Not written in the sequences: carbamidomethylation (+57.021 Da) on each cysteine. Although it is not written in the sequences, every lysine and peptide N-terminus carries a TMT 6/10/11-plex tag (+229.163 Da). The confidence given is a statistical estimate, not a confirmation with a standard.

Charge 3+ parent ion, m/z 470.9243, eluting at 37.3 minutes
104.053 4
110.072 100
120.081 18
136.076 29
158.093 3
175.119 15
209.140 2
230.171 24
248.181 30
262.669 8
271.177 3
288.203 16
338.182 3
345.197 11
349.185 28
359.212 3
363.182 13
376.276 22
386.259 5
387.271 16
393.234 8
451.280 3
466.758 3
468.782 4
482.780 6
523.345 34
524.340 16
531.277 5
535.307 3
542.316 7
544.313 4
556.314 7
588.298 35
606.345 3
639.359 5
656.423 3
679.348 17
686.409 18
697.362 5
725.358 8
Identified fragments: 376.276 [y1 +K]; 523.345 [y2 +F]; 686.409 [y3 +Y]; 345.197 [b1 +D]; 531.277 [b2 +W]; 588.298 [b3 +G]; 725.358 [b4 +H]; 363.182 [b4^2+]; 697.362 [a4]; 110.072 [H immonium]; 120.081 [F immonium]; 136.076 [Y immonium]; 230.171 [cleaved tag]
ID: DWGHYFK
Confidence: very high, 99%
Modified residues: only the fixed ones
Calculated mass: 1409.7498 Da
Cleavages seen: 6 of 6
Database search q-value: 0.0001
From protein: Keratin, type I cytoskeletal 18 (Krt18, Q5BJY9)
Species: Rattus norvegicus
Stretches of unproven order: none

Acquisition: organism=Rattus norvegicus. Recorded for this sample: material: adenohypophysis; multiplexed conditions: negative control and GnRH (gonadorelin) treated. For digestion, trypsin was used. The spectra come from Q Exactive HF, and fragmentation was by HCD.